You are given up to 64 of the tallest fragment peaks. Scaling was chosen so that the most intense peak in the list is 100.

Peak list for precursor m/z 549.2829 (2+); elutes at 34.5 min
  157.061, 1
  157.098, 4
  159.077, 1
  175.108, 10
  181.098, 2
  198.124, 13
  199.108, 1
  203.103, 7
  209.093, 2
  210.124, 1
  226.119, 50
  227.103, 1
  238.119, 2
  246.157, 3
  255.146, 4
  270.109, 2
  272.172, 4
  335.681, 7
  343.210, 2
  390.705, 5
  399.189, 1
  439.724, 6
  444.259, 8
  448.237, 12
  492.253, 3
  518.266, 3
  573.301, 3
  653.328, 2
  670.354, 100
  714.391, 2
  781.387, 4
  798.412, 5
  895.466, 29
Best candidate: TTPQPETAPR
Confidence: 99%
PTMs: none
Formula: C46H76N14O17
Intensity explained: 93%
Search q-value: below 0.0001
Species: Ruegeria pomeroyi
Observed mass: 1096.551 Da
Identified fragments: {"272.172": "y2", "343.210": "y3", "444.259": "y4", "573.301": "y5", "670.354": "y6", "335.681": "y6^2", "798.412": "y7", "895.466": "y8", "448.237": "y8^2", "203.103": "b2", "255.146": "y2-NH3", "653.328": "y6-NH3", "781.387": "y7-NH3", "390.705": "y7-H2O^2", "439.724": "y8-NH3^2", "175.108": "a2", "181.098": "int. TP-H2O", "198.124": "int. PQ-CO", "199.108": "int. TP", "209.093": "int. PE-H2O", "226.119": "int. PQ", "227.103": "int. PE", "399.189": "int. PETA"}

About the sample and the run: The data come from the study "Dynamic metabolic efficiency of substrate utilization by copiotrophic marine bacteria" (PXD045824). Organisms in this study: Alteromonas macleodii and Ruegeria pomeroyi DSS-3. Sample details: strain: DSS-3; material: cells; medium: acetate. Enzymatic digestion was performed using trypsin. Instrument: Orbitrap Fusion.